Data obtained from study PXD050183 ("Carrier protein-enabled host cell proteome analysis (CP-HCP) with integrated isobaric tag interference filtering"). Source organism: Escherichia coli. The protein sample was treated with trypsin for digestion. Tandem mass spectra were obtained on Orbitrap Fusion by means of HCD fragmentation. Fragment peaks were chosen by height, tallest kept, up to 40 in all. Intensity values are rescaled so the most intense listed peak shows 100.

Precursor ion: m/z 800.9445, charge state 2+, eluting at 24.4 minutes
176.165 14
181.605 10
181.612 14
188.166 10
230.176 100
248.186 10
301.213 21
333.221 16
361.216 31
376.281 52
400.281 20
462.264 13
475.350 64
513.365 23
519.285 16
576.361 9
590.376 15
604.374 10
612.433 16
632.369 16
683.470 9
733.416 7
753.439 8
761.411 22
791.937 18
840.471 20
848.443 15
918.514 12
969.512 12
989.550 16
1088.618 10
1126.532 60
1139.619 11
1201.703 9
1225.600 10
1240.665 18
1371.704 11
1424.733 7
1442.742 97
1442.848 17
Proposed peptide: (tmt)-MTGLESYDVK(tmt)
How sure: confident
Other candidates: none found
Mods: a TMT 6/10/11-plex tag on the N-terminus and a TMT 6/10/11-plex tag on K10; Chemical formula: C65[13C]8H119N13[15N]2O22S; Bond coverage: 9 of 9; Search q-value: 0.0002; Observed mass: 1599.874 Da; Stretches of unproven order: none
Peak annotations: 376.281 (y1), 475.350 (y2), 590.376 (y3), 753.439 (y4), 840.471 (y5), 969.512 (y6), 1139.619 (y8), 1240.665 (y9), 361.216 (b1), 462.264 (b2), 519.285 (b3), 632.369 (b4), 761.411 (b5), 848.443 (b6), 1126.532 (b8), 1225.600 (b9), 333.221 (a1), 604.374 (a4), 733.416 (a5), 791.937 (parent-H2O 2+)